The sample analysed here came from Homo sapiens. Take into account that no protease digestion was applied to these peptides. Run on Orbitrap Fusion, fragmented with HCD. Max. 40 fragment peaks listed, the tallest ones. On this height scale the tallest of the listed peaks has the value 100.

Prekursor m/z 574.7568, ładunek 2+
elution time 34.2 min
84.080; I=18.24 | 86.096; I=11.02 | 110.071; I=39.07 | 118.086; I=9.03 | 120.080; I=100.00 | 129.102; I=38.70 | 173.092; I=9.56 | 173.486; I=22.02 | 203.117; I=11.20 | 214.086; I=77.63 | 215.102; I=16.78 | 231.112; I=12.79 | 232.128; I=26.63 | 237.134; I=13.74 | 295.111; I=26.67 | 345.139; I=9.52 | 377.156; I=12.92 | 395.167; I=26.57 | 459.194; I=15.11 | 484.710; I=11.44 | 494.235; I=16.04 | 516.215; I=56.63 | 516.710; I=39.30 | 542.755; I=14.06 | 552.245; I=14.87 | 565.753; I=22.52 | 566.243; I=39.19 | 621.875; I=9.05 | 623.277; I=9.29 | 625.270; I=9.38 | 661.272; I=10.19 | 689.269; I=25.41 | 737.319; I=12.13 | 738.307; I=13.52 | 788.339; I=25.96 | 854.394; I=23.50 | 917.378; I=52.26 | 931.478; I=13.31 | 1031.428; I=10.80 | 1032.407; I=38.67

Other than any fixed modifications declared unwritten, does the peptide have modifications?
The answer is yes: oxidation on M2.

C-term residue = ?
V, valine.

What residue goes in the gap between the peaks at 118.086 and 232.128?
gap=114.042; residue=asparagine (N); residue mass=114.043

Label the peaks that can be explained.
118.086 -> y1 +V, 232.128 -> y2 +N, 854.394 -> y7, 295.111 -> b2 +FM[Oxidation], 689.269 -> b5 +EQH, 345.139 -> b5²⁺, 788.339 -> b6 +V, 917.378 -> b7 +E, 459.194 -> b7²⁺, 1031.428 -> b8 +N, 516.215 -> b8²⁺, 215.102 -> y2-NH3, 231.112 -> b2-CH4SO, 625.270 -> b5-CH4SO, 661.272 -> a5, 542.755 -> precursor-CH4SO²⁺, 565.753 -> precursor-H2O²⁺, 566.243 -> precursor-NH3²⁺, 237.134 -> int HV, 377.156 -> int EQH-H2O, 395.167 -> int EQH, 494.235 -> int EQHV, 110.071 -> imm H, 120.080 -> imm F

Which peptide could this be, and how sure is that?
FM[Oxidation]EQHVENV
Assignment confidence: 99%